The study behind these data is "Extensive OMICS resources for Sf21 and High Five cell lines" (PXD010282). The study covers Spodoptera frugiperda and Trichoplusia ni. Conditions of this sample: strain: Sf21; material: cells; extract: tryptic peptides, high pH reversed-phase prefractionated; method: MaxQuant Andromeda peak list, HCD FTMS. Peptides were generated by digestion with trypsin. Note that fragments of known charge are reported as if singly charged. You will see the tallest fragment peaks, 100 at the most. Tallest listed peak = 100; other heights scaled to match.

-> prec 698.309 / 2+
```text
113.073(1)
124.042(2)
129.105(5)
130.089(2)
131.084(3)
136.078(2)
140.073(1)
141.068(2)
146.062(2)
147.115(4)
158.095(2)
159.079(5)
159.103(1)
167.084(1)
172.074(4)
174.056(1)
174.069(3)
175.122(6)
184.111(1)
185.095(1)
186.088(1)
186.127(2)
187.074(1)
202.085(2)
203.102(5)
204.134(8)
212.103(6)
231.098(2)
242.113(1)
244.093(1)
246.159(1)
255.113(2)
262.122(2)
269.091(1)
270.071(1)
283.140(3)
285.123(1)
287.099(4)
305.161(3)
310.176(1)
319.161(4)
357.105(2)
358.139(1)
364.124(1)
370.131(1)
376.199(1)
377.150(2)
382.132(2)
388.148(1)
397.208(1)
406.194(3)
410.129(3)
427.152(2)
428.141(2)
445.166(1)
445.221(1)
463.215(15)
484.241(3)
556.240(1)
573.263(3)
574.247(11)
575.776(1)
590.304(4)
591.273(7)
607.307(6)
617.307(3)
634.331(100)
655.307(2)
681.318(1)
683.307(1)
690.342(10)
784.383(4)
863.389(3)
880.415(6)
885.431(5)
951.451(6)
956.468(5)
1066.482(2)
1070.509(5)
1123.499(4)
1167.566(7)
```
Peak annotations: 147.115 y1; 204.134 y2; 319.161 y3; 406.194 y4; 463.215 y5; 591.273 y6; 690.342 y7; 880.415 y8; 951.451 y9; 1066.482 y10; 1123.499 y11; 159.079 b2; 445.166 b5; 130.089 y1-NH3; 573.263 y6-H2O; 574.247 y6-NH3; 863.389 y8-NH3; 141.068 b2-H2O; 427.152 b5-H2O; 428.141 b5-NH3; 131.084 a2; 244.093 GDA internal; 287.099 NGD internal; 358.139 NGDA internal; 388.148 QGSD internal
Best hit: ASNGDAW[Trp->Kynurenin]VQGSDGK, 0.90
Modifications: oxidation to kynurenine on W7
Elemental formula: C56H86N18O24
Explained intensity: 32%
Bond coverage: 12 of 13
Neutral mass: 1394.603 Da